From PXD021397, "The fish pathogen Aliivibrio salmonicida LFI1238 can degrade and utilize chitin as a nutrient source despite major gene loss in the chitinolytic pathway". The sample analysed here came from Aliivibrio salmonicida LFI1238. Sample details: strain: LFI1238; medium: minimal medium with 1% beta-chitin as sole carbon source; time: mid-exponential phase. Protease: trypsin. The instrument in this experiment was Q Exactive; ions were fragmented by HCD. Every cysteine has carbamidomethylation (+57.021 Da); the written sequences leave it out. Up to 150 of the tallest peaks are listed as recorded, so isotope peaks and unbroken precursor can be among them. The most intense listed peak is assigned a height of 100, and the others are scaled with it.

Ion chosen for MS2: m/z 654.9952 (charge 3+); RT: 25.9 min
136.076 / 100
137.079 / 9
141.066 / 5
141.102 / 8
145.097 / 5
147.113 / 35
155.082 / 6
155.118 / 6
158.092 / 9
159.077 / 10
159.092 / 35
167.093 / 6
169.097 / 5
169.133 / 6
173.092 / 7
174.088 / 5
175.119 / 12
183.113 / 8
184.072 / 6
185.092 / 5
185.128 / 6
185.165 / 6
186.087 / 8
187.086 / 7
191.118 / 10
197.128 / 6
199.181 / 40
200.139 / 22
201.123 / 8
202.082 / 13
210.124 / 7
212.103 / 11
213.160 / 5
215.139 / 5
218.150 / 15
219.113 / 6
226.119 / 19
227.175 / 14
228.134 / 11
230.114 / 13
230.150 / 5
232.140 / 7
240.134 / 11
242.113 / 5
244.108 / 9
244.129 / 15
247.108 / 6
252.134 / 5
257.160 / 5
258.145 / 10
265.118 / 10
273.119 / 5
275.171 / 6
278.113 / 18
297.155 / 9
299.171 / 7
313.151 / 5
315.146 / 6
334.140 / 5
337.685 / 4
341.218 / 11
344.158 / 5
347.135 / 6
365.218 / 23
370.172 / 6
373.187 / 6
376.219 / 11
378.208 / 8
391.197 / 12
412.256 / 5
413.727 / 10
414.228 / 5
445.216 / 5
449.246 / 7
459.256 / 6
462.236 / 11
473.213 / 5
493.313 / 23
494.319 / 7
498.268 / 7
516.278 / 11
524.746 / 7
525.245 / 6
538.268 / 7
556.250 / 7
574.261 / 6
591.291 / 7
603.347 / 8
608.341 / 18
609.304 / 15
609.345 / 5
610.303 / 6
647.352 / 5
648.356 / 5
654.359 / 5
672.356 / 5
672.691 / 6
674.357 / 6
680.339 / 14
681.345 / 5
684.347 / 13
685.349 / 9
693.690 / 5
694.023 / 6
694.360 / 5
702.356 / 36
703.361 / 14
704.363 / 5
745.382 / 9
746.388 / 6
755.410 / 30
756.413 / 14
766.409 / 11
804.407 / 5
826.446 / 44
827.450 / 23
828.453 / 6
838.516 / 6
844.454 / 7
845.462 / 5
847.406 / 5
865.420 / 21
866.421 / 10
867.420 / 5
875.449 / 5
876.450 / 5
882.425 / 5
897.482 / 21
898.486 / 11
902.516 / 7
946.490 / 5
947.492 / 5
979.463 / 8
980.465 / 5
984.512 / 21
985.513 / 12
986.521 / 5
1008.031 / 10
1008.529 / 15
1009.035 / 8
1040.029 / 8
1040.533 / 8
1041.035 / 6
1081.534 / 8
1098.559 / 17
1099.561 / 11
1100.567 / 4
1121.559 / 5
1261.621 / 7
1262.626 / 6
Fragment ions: 147.113 is y1 +K | 218.150 is y2 +A | 365.218 is y3 +F | 183.113 is y3++ | 493.313 is y4 +K | 608.341 is y5 +D | 755.410 is y6 +F | 378.208 is y6++ | 826.446 is y7 +A | 413.727 is y7++ | 897.482 is y8 +A | 449.246 is y8++ | 984.512 is y9 +S | 1098.559 is y10 +N | 1261.621 is y11 +Y | 230.150 is b2 +KT | 459.256 is b5 +GTA | 516.278 is b6 +G | 702.356 is b7 +W | 865.420 is b8 +Y | 979.463 is b9 +N | 200.139 is y2-H2O | 201.123 is y2-NH3 | 1081.534 is y10-NH3 | 498.268 is b6-H2O | 684.347 is b7-H2O | 847.406 is b8-H2O | 524.746 is b10-H2O++ | 141.066 is internal TG-H2O | 145.097 is internal TA-CO | 155.082 is internal TA-H2O | 159.077 is internal TG | 173.092 is internal TA | 174.088 is internal NS-CO | 184.072 is internal NS-H2O | 191.118 is internal AF-CO | 202.082 is internal NS | 212.103 is internal GTA-H2O | 219.113 is internal AF | 230.114 is internal GTA | 244.108 is internal GW | 244.129 is internal DK | 273.119 is internal NSA | 278.113 is internal YN | 315.146 is internal AGW | 334.140 is internal AFD | 344.158 is internal NSAA | 391.197 is internal FDK | 462.236 is internal AFDK | 538.268 is internal FDKF | 136.076 is imm Y | 159.092 is imm W | 137.079 is imm Y isotope | 414.228 is y7++ isotope | 494.319 is y4 isotope | 525.245 is b10-H2O++ isotope | 609.345 is y5 isotope | 685.349 is b7-H2O isotope | 703.361 is b7 isotope | 704.363 is b7 2nd isotope | 756.413 is y6 isotope | 827.450 is y7 isotope | 828.453 is y7 2nd isotope | 866.421 is b8 isotope | 867.420 is b8 2nd isotope | 898.486 is y8 isotope | 980.465 is b9 isotope | 985.513 is y9 isotope | 986.521 is y9 2nd isotope | 1099.561 is y10 isotope | 1100.567 is y10 2nd isotope | 1262.626 is y11 isotope
Candidate: KTGTAGWYNSAAFDKFAK
Confidence: firm
Alternative assignments: none
Precursor error: +0.1 ppm; Cleavages seen: 14 of 17; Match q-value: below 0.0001; Observed mass: 1961.964 Da; Order not shown by the fragments: K1-T2, G3-A5